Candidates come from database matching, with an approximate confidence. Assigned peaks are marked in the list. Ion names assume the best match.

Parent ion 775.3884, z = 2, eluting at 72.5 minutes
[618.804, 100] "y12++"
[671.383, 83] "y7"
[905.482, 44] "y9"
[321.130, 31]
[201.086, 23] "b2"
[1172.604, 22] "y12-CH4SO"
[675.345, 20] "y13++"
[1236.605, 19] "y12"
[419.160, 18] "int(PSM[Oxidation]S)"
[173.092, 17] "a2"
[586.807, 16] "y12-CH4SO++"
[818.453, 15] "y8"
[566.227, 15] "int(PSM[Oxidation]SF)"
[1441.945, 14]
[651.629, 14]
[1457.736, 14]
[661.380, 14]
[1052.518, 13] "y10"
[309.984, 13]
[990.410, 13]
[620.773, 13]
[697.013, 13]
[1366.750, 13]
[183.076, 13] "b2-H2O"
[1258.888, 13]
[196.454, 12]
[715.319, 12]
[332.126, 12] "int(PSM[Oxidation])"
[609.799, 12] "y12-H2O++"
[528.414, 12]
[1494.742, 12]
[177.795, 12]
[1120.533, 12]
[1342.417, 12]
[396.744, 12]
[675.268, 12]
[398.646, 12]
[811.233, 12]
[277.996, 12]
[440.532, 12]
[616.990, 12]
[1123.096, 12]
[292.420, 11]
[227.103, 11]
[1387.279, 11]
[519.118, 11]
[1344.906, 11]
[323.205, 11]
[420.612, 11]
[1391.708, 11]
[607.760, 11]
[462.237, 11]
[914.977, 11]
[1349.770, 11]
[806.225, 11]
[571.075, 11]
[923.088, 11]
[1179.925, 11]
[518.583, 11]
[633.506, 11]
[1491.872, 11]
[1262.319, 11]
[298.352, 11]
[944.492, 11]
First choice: EALPSM[Oxidation]SFPVSAAAR
Confidence: 90%
Could also be: none found
Molecular formula: C67H108N18O22S; Precursor mass error: +1.0 ppm; Share of listed intensity explained: 43%; Backbone bonds with an ion: 6 of 14; Taxon: Chlamydomonas reinhardtii

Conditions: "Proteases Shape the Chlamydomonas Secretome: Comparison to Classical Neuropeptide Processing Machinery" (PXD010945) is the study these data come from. The sample comes from Chlamydomonas reinhardtii. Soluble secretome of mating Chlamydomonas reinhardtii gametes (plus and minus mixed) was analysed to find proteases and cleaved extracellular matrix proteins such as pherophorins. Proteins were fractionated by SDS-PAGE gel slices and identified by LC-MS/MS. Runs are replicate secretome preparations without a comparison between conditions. Experimental condition: material: soluble secretome of mating gametes; extract: SDS-PAGE gel slice, tryptic digest. The protein sample was treated with trypsin for digestion. Instrument: Orbitrap Fusion.